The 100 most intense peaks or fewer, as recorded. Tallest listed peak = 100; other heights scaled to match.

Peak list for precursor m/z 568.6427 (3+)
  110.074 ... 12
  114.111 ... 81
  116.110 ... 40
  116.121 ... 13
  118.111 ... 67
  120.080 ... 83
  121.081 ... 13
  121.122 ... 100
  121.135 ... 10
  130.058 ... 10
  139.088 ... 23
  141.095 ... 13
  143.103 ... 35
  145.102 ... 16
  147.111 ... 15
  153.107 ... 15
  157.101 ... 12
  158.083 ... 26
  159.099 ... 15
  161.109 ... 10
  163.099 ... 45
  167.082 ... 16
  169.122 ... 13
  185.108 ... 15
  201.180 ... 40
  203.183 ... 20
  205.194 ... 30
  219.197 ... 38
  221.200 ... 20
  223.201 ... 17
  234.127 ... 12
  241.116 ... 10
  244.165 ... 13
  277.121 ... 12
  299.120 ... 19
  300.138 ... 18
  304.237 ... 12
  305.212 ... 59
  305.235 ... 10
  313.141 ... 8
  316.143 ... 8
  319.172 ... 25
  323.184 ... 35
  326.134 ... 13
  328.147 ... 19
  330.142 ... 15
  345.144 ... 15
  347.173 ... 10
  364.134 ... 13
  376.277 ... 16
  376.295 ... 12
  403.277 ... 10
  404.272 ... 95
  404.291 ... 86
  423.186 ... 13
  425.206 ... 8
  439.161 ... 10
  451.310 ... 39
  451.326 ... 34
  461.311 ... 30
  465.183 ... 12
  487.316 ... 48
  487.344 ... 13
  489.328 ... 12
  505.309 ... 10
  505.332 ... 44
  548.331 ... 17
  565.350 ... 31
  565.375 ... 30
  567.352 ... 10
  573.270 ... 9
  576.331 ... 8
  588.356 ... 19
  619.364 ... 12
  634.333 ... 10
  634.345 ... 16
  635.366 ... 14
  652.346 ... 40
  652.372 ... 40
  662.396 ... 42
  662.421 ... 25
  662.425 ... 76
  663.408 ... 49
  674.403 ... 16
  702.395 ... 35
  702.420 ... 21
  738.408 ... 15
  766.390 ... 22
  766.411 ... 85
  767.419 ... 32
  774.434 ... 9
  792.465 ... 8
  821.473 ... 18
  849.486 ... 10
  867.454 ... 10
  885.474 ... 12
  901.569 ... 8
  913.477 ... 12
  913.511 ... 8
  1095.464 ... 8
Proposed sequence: [+304.2054]-VTM[+15.9949]NFEPNK[+304.2054] [0.99]
Modifications: an iTRAQ 8-plex tag on the N-terminus, oxidation on M3 and an iTRAQ 8-plex tag on K9
Calculated monoisotopic mass: 1702.9174 Da
Error: -6.5 ppm
Bond coverage: 7 of 8
Source protein: VWFA domain-containing protein (ITGA1, A0ABI7XSL0)
Observed mass: 1702.906 Da
Order taken from the database: V1-T2
Peak identities: 451.326 (y1), 565.350 (y2), 662.421 (y3), 505.332 (b2), 652.372 (b3), 766.411 (b4), 913.477 (b5), 548.331 (y2-NH3), 774.434 (y4-NH3), 487.316 (b2-H2O), 634.345 (b3-H2O), 849.486 (b5-CH4SO), 376.295 (a1), 305.212 (tag ion), 114.111 (reporter ion), 116.110 (reporter ion), 116.121 (reporter ion), 118.111 (reporter ion), 121.122 (reporter ion), 767.419 (b4 13C)

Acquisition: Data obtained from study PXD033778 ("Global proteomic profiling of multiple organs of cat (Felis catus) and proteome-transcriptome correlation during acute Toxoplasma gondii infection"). Organism(s): Felis catus. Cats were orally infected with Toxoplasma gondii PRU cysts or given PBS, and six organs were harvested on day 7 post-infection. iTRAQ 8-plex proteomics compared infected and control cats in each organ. Conditions of this sample: time: 7 days post-infection. The protein sample was treated with trypsin for digestion. Spectra from TripleTOF 5600.